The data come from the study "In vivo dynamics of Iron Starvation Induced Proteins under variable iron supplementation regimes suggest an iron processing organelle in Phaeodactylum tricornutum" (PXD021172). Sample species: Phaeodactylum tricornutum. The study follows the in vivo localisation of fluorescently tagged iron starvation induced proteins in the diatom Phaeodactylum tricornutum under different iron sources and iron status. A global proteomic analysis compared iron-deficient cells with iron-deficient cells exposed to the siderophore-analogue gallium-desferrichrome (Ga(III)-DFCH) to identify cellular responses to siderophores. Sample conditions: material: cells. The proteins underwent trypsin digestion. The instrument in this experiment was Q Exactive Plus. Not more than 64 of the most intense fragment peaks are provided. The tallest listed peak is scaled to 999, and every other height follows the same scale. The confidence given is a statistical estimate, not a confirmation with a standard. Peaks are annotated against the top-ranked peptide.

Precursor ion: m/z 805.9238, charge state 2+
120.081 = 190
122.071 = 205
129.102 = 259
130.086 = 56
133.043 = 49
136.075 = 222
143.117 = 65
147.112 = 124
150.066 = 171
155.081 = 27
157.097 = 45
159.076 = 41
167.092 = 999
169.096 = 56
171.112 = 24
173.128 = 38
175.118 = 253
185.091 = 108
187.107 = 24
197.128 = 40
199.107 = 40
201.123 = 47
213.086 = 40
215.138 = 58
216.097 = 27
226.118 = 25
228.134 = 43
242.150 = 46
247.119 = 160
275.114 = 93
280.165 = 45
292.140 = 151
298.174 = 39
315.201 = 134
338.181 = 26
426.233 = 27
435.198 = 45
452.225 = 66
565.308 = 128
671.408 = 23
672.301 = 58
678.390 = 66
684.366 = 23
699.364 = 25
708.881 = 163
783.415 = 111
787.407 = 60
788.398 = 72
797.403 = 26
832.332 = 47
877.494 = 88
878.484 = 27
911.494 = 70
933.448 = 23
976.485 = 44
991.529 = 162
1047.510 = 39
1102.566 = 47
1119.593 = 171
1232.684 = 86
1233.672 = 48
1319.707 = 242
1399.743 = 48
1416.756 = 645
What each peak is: imm. Y (136.075), internal-PS-CO (157.097), a(1) (167.092), internal-SL-CO (173.128), y(1) (175.118), internal-PS (185.091), internal-SL (201.123), internal-IN (228.134), internal-LQ (242.150), internal-PSL-H2O (280.165), b(2) (292.140), internal-PSL (298.174), y(2) (338.181), internal-PSLQ (426.233), y(3)-NH3 (435.198), y(3) (452.225), y(4) (565.308), y(5) (678.390), y(12)++ (708.881), p-NH3++ (797.403), y(7) (877.494), b(8) (933.448), y(8) (991.529), y(9)-NH3 (1102.566), y(9) (1119.593), y(11) (1319.707), y(12) (1416.756)
Candidate: H[Carbamidomethyl]PSLQNAQIINYR, 0.60 / [Carbamidomethyl]-HPSLQNAQIINYR, 0.30
The site of the modification is ambiguous.
Protein match: Clathrin heavy chain linker core motif domain-containing protein (PTTT1_LOCUS16091, A0A8J9S407)
Organism: Phaeodactylum tricornutum
Measured neutral mass: 1609.833 Da